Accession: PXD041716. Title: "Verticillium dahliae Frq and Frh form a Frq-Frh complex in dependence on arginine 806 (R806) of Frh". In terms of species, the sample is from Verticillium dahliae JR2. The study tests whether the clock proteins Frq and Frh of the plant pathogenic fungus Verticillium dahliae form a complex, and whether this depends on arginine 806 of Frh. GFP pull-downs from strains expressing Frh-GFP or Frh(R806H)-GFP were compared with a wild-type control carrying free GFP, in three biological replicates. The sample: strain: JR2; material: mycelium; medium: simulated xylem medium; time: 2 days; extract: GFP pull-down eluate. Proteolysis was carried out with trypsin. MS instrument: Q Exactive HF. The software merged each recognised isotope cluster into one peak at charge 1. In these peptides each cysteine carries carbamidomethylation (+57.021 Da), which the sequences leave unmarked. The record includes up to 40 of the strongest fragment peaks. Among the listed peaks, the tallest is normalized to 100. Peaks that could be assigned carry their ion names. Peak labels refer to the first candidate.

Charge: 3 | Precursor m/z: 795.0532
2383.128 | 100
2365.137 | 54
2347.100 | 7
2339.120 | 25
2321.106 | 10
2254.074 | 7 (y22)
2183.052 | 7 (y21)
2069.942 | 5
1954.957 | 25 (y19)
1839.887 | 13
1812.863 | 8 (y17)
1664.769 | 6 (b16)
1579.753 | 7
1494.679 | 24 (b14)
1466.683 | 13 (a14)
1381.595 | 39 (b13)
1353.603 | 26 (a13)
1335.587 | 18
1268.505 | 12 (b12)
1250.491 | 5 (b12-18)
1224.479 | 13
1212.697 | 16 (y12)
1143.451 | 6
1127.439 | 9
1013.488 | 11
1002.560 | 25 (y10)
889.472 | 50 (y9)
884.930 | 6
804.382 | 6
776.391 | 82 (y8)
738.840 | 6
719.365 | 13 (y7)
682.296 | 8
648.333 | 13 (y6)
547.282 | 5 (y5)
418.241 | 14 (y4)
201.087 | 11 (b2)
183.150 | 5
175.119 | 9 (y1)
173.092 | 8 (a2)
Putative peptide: EALDAAGFEQTPIILGATEGSVR, carrying a calcium ion in place of two protons (+37.947 Da) at an undetermined site
P(correct): 0.90
Source protein: Dihydrodipicolinate synthase (BJF96_g6072, A0A2J8C0U8)
Protein's organism: Verticillium dahliae